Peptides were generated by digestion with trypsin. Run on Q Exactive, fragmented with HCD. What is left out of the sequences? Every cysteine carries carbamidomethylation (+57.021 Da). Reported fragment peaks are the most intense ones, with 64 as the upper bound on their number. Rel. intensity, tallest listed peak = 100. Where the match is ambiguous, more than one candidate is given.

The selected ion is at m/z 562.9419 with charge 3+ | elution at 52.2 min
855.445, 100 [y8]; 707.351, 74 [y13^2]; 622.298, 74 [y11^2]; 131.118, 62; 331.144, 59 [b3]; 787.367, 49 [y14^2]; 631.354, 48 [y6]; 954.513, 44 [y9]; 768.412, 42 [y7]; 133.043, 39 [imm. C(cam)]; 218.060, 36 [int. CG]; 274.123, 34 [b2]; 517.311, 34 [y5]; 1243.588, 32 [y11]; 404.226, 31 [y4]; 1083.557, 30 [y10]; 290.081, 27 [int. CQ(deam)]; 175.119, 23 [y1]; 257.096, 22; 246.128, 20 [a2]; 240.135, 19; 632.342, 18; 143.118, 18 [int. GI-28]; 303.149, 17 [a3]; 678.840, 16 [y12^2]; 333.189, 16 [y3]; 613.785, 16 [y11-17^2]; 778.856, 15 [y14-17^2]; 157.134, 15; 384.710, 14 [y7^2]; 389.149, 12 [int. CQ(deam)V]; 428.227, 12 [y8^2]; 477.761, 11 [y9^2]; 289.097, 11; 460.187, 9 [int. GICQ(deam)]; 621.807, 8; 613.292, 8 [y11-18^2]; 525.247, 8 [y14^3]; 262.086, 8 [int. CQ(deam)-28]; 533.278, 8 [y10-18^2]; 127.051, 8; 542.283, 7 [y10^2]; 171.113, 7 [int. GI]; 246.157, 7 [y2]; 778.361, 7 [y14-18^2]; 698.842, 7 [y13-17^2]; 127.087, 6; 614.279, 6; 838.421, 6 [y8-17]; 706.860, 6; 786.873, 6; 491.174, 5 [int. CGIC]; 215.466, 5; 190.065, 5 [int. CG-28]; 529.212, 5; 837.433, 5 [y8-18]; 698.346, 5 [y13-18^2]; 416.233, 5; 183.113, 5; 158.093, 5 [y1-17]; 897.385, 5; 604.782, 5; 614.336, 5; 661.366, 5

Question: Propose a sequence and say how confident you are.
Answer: ICGICQ(deam)VSHNLASAR
Match probability: 0.99
Other possibilities: none